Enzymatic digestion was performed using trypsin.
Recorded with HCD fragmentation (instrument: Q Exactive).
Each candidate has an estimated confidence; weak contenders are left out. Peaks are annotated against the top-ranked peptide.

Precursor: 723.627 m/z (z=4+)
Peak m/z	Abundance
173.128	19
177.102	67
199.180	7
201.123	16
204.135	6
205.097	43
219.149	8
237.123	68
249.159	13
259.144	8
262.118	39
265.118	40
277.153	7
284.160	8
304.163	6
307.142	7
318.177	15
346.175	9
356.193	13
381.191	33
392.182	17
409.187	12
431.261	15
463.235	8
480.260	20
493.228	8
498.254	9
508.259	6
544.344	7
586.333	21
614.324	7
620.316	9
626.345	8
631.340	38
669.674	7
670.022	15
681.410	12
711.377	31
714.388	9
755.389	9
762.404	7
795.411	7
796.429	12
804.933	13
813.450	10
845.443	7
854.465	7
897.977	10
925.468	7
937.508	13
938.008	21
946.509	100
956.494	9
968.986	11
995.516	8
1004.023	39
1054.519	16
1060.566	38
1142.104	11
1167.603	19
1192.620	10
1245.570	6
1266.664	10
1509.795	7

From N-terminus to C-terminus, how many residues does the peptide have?
Residues: 26.

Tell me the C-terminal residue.
Residue: lysine (K).

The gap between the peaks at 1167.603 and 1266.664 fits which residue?
The residue mass of valine (V) is 99.068, which matches the gap of 99.061.

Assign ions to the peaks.
204.14 → y2
318.18 → y3
431.26 → y4
544.34 → y5
681.41 → y6
796.43 → y7
925.47 → y8
463.24 → y8(2+)
1054.52 → y9
1167.60 → y10
1266.66 → y11
1509.80 → y13
755.39 → y13(2+)
804.93 → y14(2+)
854.47 → y15(2+)
897.98 → y16(2+)
946.51 → y17(2+)
631.34 → y17(3+)
1004.02 → y18(2+)
669.67 → y18(3+)
1060.57 → y19(2+)
1142.10 → y20(2+)
1192.62 → y21(2+)
795.41 → y21(3+)
205.10 → b2
262.12 → b3
409.19 → b4
508.26 → b5
937.51 → y17-H2O(2+)
938.01 → y17-NH3(2+)
995.52 → y18-NH3(2+)
177.10 → a2
381.19 → a4
480.26 → a5
173.13 → int(VT-CO)
201.12 → int(VT)
237.12 → int(TY-CO)
249.16 → int(YL-CO)
265.12 → int(TY)
277.15 → int(YL)
284.16 → int(PSV)
304.16 → int(GFV)
392.18 → int(YLD)
493.23 → int(TYLD)
498.25 → int(PSVVD)

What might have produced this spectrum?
{"GFGFVTYLDPSVVDKVIEEDHIINGK": "almost certain"}